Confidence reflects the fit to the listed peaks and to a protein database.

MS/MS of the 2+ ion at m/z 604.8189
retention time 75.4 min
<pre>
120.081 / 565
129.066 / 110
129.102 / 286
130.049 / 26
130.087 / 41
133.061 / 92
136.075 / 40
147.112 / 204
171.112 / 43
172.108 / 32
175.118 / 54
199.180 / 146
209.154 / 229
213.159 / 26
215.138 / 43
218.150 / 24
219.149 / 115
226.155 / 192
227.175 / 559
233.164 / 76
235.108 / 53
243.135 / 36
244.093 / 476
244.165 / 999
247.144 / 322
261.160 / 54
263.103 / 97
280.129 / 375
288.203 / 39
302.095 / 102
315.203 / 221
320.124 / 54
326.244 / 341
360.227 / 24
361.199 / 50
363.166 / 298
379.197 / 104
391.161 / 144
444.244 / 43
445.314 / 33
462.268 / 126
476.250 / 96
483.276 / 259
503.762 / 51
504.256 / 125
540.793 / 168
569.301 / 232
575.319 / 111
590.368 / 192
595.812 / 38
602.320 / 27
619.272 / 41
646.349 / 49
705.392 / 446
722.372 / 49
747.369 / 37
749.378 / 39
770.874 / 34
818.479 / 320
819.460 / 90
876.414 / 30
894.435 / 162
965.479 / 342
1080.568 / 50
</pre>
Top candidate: AGDFLDKFAPK (confidence 99%)
Chemical formula: C57H85N13O16; Calculated monoisotopic mass: 1207.6237 Da; Mass error: -0.4 ppm; Cleavages seen: 10 of 10; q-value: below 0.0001; Taxon: Liquorilactobacillus hordei
Fragment annotation:
<pre>
120.081 / 565 [imm. F]
129.066 / 110 [b2]
129.102 / 286 [y1-18]
130.049 / 26 [n/a]
130.087 / 41 [y1-17]
133.061 / 92 [n/a]
136.075 / 40 [n/a]
147.112 / 204 [y1]
171.112 / 43 [n/a]
172.108 / 32 [n/a]
175.118 / 54 [n/a]
199.180 / 146 [n/a]
209.154 / 229 [n/a]
213.159 / 26 [n/a]
215.138 / 43 [n/a]
218.150 / 24 [n/a]
219.149 / 115 [n/a]
226.155 / 192 [y2-18]
227.175 / 559 [n/a]
233.164 / 76 [internal FL-28]
235.108 / 53 [internal DF-28]
243.135 / 36 [n/a]
244.093 / 476 [b3]
244.165 / 999 [y2]
247.144 / 322 [n/a]
261.160 / 54 [internal FL]
263.103 / 97 [internal DF]
280.129 / 375 [n/a]
288.203 / 39 [n/a]
302.095 / 102 [n/a]
315.203 / 221 [y3]
320.124 / 54 [internal GDF]
326.244 / 341 [n/a]
360.227 / 24 [n/a]
361.199 / 50 [n/a]
363.166 / 298 [a4]
379.197 / 104 [n/a]
391.161 / 144 [b4]
444.244 / 43 [n/a]
445.314 / 33 [n/a]
462.268 / 126 [y4]
476.250 / 96 [n/a]
483.276 / 259 [y8(2+)]
503.762 / 51 [n/a]
504.256 / 125 [n/a]
540.793 / 168 [y9(2+)]
569.301 / 232 [y10(2+)]
575.319 / 111 [n/a]
590.368 / 192 [y5]
595.812 / 38 [precursor-18(2+)]
602.320 / 27 [n/a]
619.272 / 41 [b6]
646.349 / 49 [n/a]
705.392 / 446 [y6]
722.372 / 49 [n/a]
747.369 / 37 [b7]
749.378 / 39 [n/a]
770.874 / 34 [n/a]
818.479 / 320 [y7]
819.460 / 90 [n/a]
876.414 / 30 [n/a]
894.435 / 162 [b8]
965.479 / 342 [b9]
1080.568 / 50 [y9]
</pre>

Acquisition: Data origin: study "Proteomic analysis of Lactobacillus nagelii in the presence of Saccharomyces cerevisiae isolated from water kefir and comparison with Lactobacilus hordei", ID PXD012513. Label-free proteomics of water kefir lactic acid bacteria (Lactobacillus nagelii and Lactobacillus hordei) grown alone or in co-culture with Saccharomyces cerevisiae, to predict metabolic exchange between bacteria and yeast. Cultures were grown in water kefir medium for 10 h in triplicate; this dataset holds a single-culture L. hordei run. Conditions of this sample: organism: Liquorilactobacillus hordei; strain: TMW 1.1822; material: whole culture cells; treatment: none (single culture); time: 10 hour; medium: water kefir medium. For digestion, trypsin was used. Fragment spectra were generated by HCD and measured on Q Exactive HF.